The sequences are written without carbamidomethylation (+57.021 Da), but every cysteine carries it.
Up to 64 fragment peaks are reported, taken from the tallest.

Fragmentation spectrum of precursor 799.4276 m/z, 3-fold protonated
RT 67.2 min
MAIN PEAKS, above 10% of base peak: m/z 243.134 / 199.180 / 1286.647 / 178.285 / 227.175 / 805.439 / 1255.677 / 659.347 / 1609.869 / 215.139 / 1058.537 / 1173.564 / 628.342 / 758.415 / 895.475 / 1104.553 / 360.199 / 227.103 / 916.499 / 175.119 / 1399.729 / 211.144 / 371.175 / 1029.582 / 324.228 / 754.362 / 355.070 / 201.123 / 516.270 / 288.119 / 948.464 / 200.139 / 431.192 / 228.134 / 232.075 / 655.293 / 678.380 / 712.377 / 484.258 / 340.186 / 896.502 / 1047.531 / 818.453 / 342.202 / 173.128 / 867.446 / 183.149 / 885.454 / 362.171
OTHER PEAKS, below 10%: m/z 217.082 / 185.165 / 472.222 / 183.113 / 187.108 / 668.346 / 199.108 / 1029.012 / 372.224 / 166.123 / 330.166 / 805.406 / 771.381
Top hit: LLLSEACPLILDYHVALDNAR
Reliability: 0.99
Modifications: only the fixed ones
Molecular formula: C107H174N28O32S
Explained intensity: 46%
Bonds covered: 13 of 20
Protein match: Adenylosuccinate synthetase (purA, P0A7D6)
Measured neutral mass: 2395.261 Da
Order not shown by the fragments: S4-A6, P8-L9, A16-D18, N19-A20
Ions assigned: 175.119 y1 | 360.199 y3 | 659.347 y6 | 758.415 y7 | 895.475 y8 | 1058.537 y9 | 1173.564 y10 | 1286.647 y11 | 1399.729 y12 | 1609.869 y14 | 805.439 y14++ | 885.454 y15++ | 1029.012 y18++ | 227.175 b2 | 199.180 a2 | 288.119 int. SEA | 324.228 int. PLI | 330.166 int. LSE | 342.202 int. ILD | 371.175 int. CPL | 484.258 int. CPLI

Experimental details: In terms of species, the sample is from Escherichia coli. Sample details: run type: fraction series; strain: K12; material: affinity pull-down eluate from cell lysate; genotype: SPA-tagged nusG; treatment: anti-FLAG pull-down, bait NusG; extract: sulfo-SDA crosslinked tryptic peptides, peptide size exclusion fraction; fraction: SEC fraction 08. The protein sample was treated with trypsin for digestion. Acquisition was done on Orbitrap Fusion Lumos.